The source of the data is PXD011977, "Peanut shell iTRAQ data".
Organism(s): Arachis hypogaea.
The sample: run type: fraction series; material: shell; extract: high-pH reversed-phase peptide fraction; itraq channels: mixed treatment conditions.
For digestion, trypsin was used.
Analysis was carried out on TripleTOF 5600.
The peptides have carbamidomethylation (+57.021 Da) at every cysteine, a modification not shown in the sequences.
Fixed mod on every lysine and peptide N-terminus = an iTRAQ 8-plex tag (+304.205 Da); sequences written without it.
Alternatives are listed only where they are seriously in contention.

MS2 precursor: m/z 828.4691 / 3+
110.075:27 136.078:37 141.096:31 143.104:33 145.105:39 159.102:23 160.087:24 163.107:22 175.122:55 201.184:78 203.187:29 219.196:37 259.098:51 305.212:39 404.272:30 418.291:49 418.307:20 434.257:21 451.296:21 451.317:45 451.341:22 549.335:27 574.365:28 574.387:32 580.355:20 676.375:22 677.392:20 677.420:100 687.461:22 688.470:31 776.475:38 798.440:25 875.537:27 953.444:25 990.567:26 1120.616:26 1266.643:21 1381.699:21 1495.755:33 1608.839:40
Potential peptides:
1. LGVLSSEEFDNLVVPEK | firm, 99%
Chemical formula: C98[13C]14H183N25[15N]2O35 | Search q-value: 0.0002
Peak assignments:
110.075 27 ?
136.078 37 ?
141.096 31 ?
143.104 33 ?
145.105 39 ?
159.102 23 ?
160.087 24 ?
163.107 22 ?
175.122 55 ?
201.184 78 ?
203.187 29 ?
219.196 37 ?
259.098 51 ?
305.212 39 cleaved tag
404.272 30 ?
418.291 49 b1
418.307 20 ?
434.257 21 ?
451.296 21 ?
451.317 45 y1
451.341 22 ?
549.335 27 ?
574.365 28 ?
574.387 32 b3
580.355 20 y2
676.375 22 ?
677.392 20 ?
677.420 100 y3
687.461 22 b4
688.470 31 ?
776.475 38 y4
798.440 25 ?
875.537 27 y5
953.444 25 ?
990.567 26 b7
1120.616 26 ?
1266.643 21 ?
1381.699 21 b10
1495.755 33 b11
1608.839 40 b12